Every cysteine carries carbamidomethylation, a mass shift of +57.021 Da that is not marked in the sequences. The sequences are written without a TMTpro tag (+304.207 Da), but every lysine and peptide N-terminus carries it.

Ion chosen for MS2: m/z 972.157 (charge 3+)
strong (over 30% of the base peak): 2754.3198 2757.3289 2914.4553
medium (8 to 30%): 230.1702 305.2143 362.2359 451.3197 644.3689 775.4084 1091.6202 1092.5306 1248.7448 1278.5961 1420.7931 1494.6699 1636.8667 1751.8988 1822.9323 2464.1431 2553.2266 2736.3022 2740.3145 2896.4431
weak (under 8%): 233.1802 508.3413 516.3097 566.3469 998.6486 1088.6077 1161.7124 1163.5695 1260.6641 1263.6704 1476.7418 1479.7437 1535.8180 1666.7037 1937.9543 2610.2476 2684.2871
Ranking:
1) GPGQMTTN[Deamidated]ADTDGDSYKDK | 98%
Molecular formula: C104[13C]21H199N25[15N]6O45S
Explained intensity: 60%
Bond coverage: 15 of 18
Taxon: Rattus norvegicus
Measured neutral mass: 2913.449 Da
Peak identities:
| m/z | ion |
|---|---|
| 305.2143 | cleaved tag |
| 362.2359 | b1+ |
| 451.3197 | y1+ |
| 516.3097 | b3+ |
| 566.3469 | y2+ |
| 644.3689 | b4+ |
| 775.4084 | b5+ |
| 998.6486 | y3+ |
| 1092.5306 | b8+ |
| 1161.7124 | y4+ |
| 1163.5695 | b9+ |
| 1248.7448 | y5+ |
| 1278.5961 | b10+ |
| 1420.7931 | y7+ |
| 1494.6699 | b12+ |
| 1535.8180 | y8+ |
| 1636.8667 | y9+ |
| 1666.7037 | b14+ |
| 1751.8988 | y10+ |
| 1822.9323 | y11+ |
| 1937.9543 | y12+ |
| 2464.1431 | b18+ |
| 2553.2266 | y18+ |
| 2914.4553 | precursor+ |

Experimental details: organism=Rattus norvegicus. Proteins were digested with trypsin. Note that the instrument was Q Exactive HF.